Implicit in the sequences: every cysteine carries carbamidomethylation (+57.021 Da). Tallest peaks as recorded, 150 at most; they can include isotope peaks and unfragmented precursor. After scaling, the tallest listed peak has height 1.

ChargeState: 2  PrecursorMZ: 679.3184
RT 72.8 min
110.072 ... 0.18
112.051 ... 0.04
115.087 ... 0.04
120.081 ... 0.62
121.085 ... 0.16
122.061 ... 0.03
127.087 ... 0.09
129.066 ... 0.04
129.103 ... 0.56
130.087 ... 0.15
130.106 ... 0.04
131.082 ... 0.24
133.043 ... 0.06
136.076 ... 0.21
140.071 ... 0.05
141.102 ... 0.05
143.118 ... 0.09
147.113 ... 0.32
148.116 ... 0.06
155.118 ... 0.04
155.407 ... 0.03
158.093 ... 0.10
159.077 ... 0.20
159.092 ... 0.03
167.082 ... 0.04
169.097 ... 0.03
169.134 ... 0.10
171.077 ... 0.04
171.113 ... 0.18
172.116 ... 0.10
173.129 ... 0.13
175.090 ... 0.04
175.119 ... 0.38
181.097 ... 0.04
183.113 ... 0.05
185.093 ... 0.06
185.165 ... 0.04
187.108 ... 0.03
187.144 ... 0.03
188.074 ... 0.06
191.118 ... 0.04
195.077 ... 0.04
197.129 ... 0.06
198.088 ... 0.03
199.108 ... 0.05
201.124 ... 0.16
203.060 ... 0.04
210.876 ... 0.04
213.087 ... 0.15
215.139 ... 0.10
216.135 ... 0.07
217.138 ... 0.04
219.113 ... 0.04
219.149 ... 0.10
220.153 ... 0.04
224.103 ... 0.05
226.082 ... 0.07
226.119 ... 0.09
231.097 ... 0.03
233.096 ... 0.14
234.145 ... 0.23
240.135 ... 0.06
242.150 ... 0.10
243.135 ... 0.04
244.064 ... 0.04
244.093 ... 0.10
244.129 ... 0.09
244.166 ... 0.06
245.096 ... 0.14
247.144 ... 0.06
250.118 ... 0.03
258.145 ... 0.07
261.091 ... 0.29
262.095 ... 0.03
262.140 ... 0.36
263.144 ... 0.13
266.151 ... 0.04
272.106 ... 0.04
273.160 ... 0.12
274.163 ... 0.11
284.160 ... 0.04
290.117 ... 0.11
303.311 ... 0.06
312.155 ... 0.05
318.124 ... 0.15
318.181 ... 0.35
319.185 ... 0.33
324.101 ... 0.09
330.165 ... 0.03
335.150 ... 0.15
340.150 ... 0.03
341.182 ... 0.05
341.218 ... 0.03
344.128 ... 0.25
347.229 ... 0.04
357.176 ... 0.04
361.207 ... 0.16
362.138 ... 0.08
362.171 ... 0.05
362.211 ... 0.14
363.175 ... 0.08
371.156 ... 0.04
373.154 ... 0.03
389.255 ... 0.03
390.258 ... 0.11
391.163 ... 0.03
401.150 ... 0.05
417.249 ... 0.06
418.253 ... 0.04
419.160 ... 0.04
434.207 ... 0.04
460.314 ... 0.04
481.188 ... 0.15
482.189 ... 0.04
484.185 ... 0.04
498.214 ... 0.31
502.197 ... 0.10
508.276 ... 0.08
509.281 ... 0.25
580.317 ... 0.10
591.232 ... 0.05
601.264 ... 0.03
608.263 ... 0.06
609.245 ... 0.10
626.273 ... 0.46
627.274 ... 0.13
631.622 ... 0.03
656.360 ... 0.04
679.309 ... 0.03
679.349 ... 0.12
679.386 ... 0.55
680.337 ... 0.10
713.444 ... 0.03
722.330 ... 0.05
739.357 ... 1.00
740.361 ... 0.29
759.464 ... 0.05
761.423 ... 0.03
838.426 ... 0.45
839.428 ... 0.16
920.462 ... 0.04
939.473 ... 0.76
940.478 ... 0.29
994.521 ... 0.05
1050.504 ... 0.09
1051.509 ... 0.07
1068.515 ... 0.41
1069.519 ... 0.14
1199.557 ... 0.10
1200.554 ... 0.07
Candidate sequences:
1. SAMETVLQYCR, very high
Modifications: only the fixed ones; Theoretical neutral mass: 1356.6166 Da; Mass error: +4.2 ppm; Cleavages seen: 9 of 10; Protein match: Supervillin (Svil, Q8K4L3); Location: 2038-2048; Protein's organism: Mus musculus; Observed mass: 1356.622 Da
Interpreted peaks: y1 = 175.119, y2 = 335.150, y3 = 498.214, y4 = 626.273, y5 = 739.357, y6 = 838.426, y7 = 939.473, y8 = 1068.515, y9 = 1199.557, b2 = 159.077, b3 = 290.117, b4 = 419.160, y1-NH3 = 158.093, y2-NH3 = 318.124, y3-NH3 = 481.188, y4-H2O = 608.263, y4-NH3 = 609.245, y5-NH3 = 722.330, y8-H2O = 1050.504, b3-H2O = 272.106, b4-H2O = 401.150, b5-H2O = 502.197, b6-H2O = 601.264, a2 = 131.082, a4 = 391.163, internal TV-CO = 173.129, internal TV-H2O = 183.113, internal TV = 201.124, internal ET-H2O = 213.087, internal ET = 231.097, internal ME-CO = 233.096, internal LQ = 242.150, internal ME = 261.091, internal ETV-H2O = 312.155, internal YC = 324.101, internal ETV = 330.165, internal VLQ = 341.218, internal MET-H2O = 344.128, internal MET = 362.138, imm. C(cam) = 133.043, imm. Y = 136.076, internal ME isotope = 262.095, y3-NH3 isotope = 482.189, y4 isotope = 627.274, y5 isotope = 740.361, y6 isotope = 839.428, y7 isotope = 940.478, y8-H2O isotope = 1051.509, y8 isotope = 1069.519, y9 isotope = 1200.554

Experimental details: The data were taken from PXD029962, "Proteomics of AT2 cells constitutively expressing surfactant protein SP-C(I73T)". Sample source (organism): Mus musculus. The sample: strain: C57BL/6J; material: isolated lung alveolar type 2 cells; genotype: wild type (WT/CreERT). Enzymatic digestion was performed using trypsin. Fragmentation was carried out by HCD, with Q Exactive HF as the instrument.